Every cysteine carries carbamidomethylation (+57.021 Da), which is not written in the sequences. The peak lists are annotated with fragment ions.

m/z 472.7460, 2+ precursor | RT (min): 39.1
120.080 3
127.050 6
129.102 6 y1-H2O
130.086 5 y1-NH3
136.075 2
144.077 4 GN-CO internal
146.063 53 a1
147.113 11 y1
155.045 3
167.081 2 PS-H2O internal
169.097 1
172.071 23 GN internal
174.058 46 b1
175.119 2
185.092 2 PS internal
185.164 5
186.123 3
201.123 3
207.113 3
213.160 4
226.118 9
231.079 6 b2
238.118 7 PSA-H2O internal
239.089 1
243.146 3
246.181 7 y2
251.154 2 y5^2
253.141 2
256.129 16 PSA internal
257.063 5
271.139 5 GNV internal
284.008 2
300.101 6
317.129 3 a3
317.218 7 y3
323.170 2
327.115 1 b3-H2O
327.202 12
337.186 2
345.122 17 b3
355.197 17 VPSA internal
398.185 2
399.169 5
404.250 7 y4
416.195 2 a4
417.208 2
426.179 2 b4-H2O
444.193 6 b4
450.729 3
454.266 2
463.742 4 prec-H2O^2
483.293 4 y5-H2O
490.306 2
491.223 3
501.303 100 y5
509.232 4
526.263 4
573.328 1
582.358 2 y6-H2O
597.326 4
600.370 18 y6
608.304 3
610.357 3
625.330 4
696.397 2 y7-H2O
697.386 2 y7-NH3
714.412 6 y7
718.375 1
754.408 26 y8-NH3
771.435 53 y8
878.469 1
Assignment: [Acetyl]-MGNVPSAVK [high, 99%]
PTMs: acetylation on the N-terminus | Calculated mass: 943.4797 Da | Bond coverage: 8 of 8 | From protein: 3-hydroxy-3-methylglutaryl-CoA lyase, cytoplasmic (HMGCLL1, Q8TB92) | Species: Homo sapiens | Observed mass: 943.477 Da

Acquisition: organism=Homo sapiens. The protease used was trypsin. The technique used to fragment the peptides was HCD.